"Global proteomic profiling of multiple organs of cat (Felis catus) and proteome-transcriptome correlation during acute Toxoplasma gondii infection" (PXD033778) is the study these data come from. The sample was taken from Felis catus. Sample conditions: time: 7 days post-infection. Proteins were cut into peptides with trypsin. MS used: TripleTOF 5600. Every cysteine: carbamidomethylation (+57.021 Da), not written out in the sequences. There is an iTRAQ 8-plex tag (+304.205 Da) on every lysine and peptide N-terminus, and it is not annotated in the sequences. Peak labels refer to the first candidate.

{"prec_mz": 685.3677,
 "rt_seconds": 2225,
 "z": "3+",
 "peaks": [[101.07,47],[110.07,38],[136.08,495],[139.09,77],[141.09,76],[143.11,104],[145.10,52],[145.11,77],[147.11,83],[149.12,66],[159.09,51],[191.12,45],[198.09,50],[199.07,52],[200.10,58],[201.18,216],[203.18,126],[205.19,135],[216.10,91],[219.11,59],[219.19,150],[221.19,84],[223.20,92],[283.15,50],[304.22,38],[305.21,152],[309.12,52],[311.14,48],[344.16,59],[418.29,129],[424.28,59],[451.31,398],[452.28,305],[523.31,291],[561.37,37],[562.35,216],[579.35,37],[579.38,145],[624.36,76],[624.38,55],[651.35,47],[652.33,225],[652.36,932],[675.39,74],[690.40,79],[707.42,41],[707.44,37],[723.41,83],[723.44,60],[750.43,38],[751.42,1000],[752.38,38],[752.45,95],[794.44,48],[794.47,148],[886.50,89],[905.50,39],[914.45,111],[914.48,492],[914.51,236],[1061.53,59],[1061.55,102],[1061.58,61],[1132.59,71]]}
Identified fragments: y1 +K (451.31); y2 +Q (579.38); y3 +Q (707.44); y4 +S (794.47); b1 +F (452.28); b2 +A (523.31); b3 +E (652.36); b4 +V (751.42); b5 +Y (914.48); b6 +F (1061.55); b7 +A (1132.59); y2-NH3 (562.35); y3-NH3 (690.40); y5-NH3 (905.50); a1 (424.28); a3 (624.36); a5 (886.50); Y immonium (136.08); cleaved tag (305.21)
Best hit: FAEVYFAQSQQK (high)
Mods: only the fixed ones; Calculated mass: 2053.1094 Da; Bonds covered: 11 of 11; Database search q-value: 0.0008; Protein match: Malectin domain-containing protein (MLEC, A0ABI7YKU8); Observed mass: 2053.081 Da